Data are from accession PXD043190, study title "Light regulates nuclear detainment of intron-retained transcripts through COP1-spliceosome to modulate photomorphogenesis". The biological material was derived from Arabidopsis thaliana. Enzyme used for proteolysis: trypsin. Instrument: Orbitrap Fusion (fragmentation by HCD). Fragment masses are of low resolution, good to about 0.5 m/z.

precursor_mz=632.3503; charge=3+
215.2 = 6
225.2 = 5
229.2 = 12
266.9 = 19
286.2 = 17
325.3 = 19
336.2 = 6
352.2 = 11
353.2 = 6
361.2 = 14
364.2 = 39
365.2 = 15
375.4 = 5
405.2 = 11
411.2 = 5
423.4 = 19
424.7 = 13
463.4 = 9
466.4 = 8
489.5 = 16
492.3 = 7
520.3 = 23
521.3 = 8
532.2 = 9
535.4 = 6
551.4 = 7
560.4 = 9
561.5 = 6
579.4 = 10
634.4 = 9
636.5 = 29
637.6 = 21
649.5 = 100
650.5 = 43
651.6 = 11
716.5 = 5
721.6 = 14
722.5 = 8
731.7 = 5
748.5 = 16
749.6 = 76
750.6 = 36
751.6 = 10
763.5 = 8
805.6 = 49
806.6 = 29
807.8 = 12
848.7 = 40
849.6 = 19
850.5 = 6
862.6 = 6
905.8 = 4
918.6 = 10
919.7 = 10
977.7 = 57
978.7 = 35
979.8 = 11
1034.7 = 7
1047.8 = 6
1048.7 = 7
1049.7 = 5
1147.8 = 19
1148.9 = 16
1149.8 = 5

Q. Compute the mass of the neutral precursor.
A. 1894.029 Da, from (m/z − 1.00728) × 3.

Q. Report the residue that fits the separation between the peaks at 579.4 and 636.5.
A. gap=57.1; residue=glycine (G); residue mass=57.0

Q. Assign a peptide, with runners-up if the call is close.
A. TIHGGIGLVELGVPEHPVA
P(correct): 0.99

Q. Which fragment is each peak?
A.
215.2,b2
286.2,y3
325.3,y6++
352.2,b3
423.4,y4
466.4,b5
489.5,b10++
579.4,b6
636.5,b7
649.5,y6
650.5,y6 isotope
721.6,a8
748.5,y7
749.6,b8
750.6,b8 isotope
763.5,y16-H2O++
805.6,y8 or b16++
848.7,b9
849.6,b9 isotope
918.6,y9
977.7,b10
978.7,b10 isotope
1047.8,y10
1147.8,b12
1148.9,b12 isotope

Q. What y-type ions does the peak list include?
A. y3, y4, y6, y7, y9 and y10.

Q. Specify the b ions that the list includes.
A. b2, b3, b5, b6, b7, b8, b9, b10 and b12.

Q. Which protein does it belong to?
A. ATP-dependent RNA helicase DEAH11, chloroplastic (At4g01020, P0CE10), residues 1763 to 1781 (not unique: other genes encoding it, 2).